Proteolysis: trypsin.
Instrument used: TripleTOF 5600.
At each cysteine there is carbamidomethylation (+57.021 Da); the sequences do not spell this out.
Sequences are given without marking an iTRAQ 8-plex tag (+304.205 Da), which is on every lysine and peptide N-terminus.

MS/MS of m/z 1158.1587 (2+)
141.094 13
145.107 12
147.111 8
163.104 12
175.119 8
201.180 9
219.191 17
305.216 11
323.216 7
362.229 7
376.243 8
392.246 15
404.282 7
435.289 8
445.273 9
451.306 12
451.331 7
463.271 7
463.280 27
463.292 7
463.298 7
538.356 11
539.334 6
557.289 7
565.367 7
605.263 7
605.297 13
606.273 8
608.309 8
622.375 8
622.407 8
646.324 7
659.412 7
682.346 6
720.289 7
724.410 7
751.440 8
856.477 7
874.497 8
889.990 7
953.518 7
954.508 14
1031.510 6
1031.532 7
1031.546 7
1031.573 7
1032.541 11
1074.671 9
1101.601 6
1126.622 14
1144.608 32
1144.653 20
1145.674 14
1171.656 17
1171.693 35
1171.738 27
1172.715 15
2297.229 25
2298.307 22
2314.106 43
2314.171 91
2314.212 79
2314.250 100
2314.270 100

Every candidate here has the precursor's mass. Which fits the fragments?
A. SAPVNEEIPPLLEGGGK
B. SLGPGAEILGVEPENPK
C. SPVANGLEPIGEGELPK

A - SAPVNEEIPPLLEGGGK.

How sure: 99%
Annotation:
  565.367 y3+
  622.375 y4+
  751.440 y5+
  1171.693 y9+
  392.246 b1+
  463.280 b2+
  659.412 b4+
  1031.532 b7+
  1144.608 b8+
  953.518 y16-H2O++
  445.273 b2-H2O+
  1126.622 b8-H2O+
  435.289 a2+
  305.216 intact tag